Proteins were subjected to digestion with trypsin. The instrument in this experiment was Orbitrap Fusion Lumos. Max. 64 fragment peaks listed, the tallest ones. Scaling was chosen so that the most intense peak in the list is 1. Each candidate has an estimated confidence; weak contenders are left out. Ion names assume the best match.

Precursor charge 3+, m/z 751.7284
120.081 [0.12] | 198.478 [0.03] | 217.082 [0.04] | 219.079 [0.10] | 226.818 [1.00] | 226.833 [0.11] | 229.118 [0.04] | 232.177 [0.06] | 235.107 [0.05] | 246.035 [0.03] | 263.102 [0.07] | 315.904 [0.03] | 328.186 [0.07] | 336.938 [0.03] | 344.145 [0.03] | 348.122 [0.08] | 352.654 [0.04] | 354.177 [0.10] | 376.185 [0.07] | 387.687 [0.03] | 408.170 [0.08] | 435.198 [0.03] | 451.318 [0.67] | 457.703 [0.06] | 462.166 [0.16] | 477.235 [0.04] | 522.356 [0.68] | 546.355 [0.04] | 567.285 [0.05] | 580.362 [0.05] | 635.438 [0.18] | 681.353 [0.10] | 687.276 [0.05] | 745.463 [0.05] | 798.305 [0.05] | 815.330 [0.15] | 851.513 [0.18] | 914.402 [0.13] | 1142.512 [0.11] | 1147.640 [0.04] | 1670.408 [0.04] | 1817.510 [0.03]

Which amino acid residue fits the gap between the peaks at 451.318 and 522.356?
Taking the difference yields 71.038, in agreement with alanine (A), residue mass 71.037.

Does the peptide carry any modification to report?
Yes, record oxidation on M1 and a TMTpro tag on K17.

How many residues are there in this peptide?
It contains 17 residues.

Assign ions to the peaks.
120.08 is immonium F, 217.08 is internal-TD, 219.08 is b2, 229.12 is internal-LD, 235.11 is internal-DF-CO, 263.10 is internal-DF, 328.19 is internal-VLD, 348.12 is b3, 354.18 is internal-PQQ, 376.19 is internal-LDF, 451.32 is y1, 462.17 is b4, 477.24 is internal-DFLT, 522.36 is y2, 635.44 is y3, 681.35 is internal-PQQVLD, 687.28 is b6, 798.31 is b7-NH3, 815.33 is b7, 851.51 is y5, 914.40 is b8, 1142.51 is b10

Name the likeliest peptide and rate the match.
1. M[Oxidation]AENPQQVLDFLTDLAK[TMTpro] [0.99]

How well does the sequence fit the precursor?
Referenced to the computed m/z of 751.7301, the error is -2.2 ppm.